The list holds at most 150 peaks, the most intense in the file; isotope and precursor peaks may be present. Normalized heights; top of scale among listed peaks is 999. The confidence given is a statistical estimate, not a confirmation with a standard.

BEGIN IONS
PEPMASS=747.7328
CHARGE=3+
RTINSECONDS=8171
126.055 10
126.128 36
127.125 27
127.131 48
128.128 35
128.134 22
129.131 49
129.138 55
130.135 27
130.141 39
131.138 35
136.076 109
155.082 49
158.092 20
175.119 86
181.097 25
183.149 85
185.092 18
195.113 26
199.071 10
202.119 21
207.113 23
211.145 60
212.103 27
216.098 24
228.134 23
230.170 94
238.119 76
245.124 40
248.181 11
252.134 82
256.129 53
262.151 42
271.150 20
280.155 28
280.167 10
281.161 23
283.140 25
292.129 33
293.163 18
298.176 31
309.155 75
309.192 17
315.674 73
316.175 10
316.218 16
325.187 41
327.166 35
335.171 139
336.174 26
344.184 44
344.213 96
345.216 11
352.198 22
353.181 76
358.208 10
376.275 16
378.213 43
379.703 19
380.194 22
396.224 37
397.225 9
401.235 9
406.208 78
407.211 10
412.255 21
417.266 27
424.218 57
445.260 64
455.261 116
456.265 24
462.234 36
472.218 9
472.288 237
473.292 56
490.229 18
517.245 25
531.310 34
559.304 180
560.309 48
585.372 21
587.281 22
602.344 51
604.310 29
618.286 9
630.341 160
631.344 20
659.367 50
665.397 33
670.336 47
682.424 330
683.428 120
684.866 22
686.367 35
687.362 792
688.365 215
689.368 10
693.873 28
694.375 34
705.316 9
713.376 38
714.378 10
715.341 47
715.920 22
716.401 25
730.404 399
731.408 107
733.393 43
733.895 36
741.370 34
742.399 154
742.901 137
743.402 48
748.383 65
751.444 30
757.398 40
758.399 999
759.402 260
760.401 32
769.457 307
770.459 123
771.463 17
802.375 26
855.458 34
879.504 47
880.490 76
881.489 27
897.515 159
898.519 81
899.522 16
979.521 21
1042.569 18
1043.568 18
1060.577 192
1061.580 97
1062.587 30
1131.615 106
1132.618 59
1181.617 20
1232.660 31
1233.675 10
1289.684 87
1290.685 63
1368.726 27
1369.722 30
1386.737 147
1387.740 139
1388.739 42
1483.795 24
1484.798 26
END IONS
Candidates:
1. [+229.1629]-NTNAGAPPGTAYQSPLPLSR, probability 0.99
Modified residues: a TMT 6/10/11-plex tag on the N-terminus | Chemical formula: C95[13C]4H158N27[15N]O31 | Monoisotopic mass: 2240.1752 Da | Explained intensity: 86% | Bond coverage: 18 of 19 | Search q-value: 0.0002 | Measured neutral mass: 2240.177 Da
Annotation:
* 126.128 = tag reporter
* 127.125 = tag reporter
* 127.131 = tag reporter
* 128.128 = tag reporter
* 128.134 = tag reporter
* 129.131 = tag reporter
* 129.138 = tag reporter
* 130.135 = tag reporter
* 130.141 = tag reporter
* 131.138 = tag reporter
* 136.076 = imm(Y)
* 155.082 = int. PG
* 158.092 = y1-NH3
* 175.119 = y1
* 183.149 = int. PL-CO
* 185.092 = int. SP
* 195.113 = int. PP
* 211.145 = int. PL
* 216.098 = int. TN
* 228.134 = y4-NH3++
* 230.170 = whole tag
* 238.119 = int. PGT-H2O
* 245.124 = y2-NH3
* 252.134 = int. PPG
* 256.129 = int. PGT
* 262.151 = y2
* 280.167 = int. SPL-H2O
* 292.129 = int. YQ
* 298.176 = int. SPL
* 316.218 = a1
* 327.166 = int. PGTA
* 344.213 = b1
* 345.216 = b1 13C
* 353.181 = int. PPGT
* 358.208 = y3-NH3
* 417.266 = a2
* 424.218 = int. PPGTA
* 445.260 = b2
* 455.261 = y4-NH3
* 456.265 = y4-NH3 13C
* 472.288 = y4
* 473.292 = y4 13C
* 490.229 = int. PGTAY
* 531.310 = a3
* 559.304 = b3
* 560.309 = b3 13C
* 585.372 = y5
* 587.281 = int. PPGTAY
* 602.344 = a4
* 618.286 = int. PGTAYQ
* 630.341 = b4
* 631.344 = b4 13C
* 659.367 = a5
* 665.397 = y6-NH3
* 670.336 = b5-NH3
* 682.424 = y6
* 683.428 = y6 13C
* 684.866 = y13-H2O++
* 687.362 = b5
* 688.365 = b5 13C
* 689.368 = b5 13C2
* 693.873 = y13++
* 694.375 = y13++ 13C
* 730.404 = a6
* 731.408 = a6 13C
* 733.393 = y14-H2O++
* 733.895 = y14-H2O++ 13C
* 741.370 = b6-NH3
* 742.399 = y14++
* 742.901 = y14++ 13C
* 743.402 = y14++ 13C2
* 751.444 = y7-H2O
* 758.399 = b6
* 759.402 = b6 13C
* 760.401 = b6 13C2
* 769.457 = y7
* 770.459 = y7 13C
* 771.463 = y7 13C2
* 855.458 = b7
* 879.504 = y8-H2O
* 880.490 = y8-NH3
* 881.489 = y8-NH3 13C
* 897.515 = y8
* 898.519 = y8 13C
* 899.522 = y8 13C2
* 1042.569 = y9-H2O
* 1043.568 = y9-H2O 13C
* 1060.577 = y9
* 1061.580 = y9 13C
* 1062.587 = y9 13C2
* 1131.615 = y10
* 1132.618 = y10 13C
* 1181.617 = b11
* 1232.660 = y11
* 1289.684 = y12
* 1290.685 = y12 13C
* 1368.726 = y13-H2O
* 1369.722 = y13-NH3
* 1386.737 = y13
* 1387.740 = y13 13C
* 1388.739 = y13 13C2
* 1483.795 = y14
* 1484.798 = y14 13C

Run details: The origin of the sample is Homo sapiens. Proteogenomic study of lung adenocarcinoma in never-smokers lacking EGFR and ALK alterations, integrating genome, transcriptome and TMT-based proteome and phosphoproteome of tumors and adjacent normal tissue. Tumors were classified into proliferation, immune, angiogenesis and metabolism subgroups with distinct outcomes. Each run is one high-pH fraction of a TMT 10-plex set mixing several patients' samples. Conditions of this sample: material: lung tissue; clinical group: never-smoker lung adenocarcinoma without EGFR or ALK alteration; extract: tryptic peptides, high-pH reversed-phase fraction, global proteome; fraction: 16. Digestion of the proteins employed trypsin. Spectra were recorded on Q Exactive using HCD fragmentation.